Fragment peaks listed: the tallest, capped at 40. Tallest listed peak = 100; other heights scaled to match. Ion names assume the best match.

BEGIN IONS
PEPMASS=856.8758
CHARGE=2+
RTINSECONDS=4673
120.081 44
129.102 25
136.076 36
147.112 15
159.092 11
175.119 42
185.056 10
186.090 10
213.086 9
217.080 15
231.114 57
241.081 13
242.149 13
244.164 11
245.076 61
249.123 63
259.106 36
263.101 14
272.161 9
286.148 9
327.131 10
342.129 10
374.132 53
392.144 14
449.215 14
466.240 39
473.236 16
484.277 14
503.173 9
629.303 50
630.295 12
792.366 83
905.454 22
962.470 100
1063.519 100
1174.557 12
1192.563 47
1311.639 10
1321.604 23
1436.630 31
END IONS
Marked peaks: 175.119 y1 +R | 466.240 y4 +YGA | 629.303 y5 +Y | 792.366 y6 +Y | 905.454 y7 +L | 962.470 y8 +G | 1063.519 y9 +T | 1192.563 y10 +E | 1321.604 y11 +E | 1436.630 y12 +D | 392.144 b3 +EFD | 286.148 y3-NH3 | 449.215 y4-NH3 | 1174.557 y10-H2O | 259.106 b2-H2O | 374.132 b3-H2O | 503.173 b4-H2O | 249.123 a2 | 217.080 internal DE-CO | 245.076 internal DE | 263.101 internal FD | 272.161 internal TGL | 327.131 internal YY | 120.081 Imm-F | 136.076 Imm-Y
Likeliest peptide: EFDEETGLYYYGAR
Confidence: firm, 99%
Also possible: none close
Molecular formula: C78H105N17O27; Explained intensity: 80%; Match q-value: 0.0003; Observed mass: 1711.737 Da; Stretches of unproven order: E1-F2, Y11-A13

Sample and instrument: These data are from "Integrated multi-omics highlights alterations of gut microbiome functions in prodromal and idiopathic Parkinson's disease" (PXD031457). Sample details: organism: human gut metagenome; material: feces. Cleavage enzyme: trypsin. The instrument was Q Exactive HF.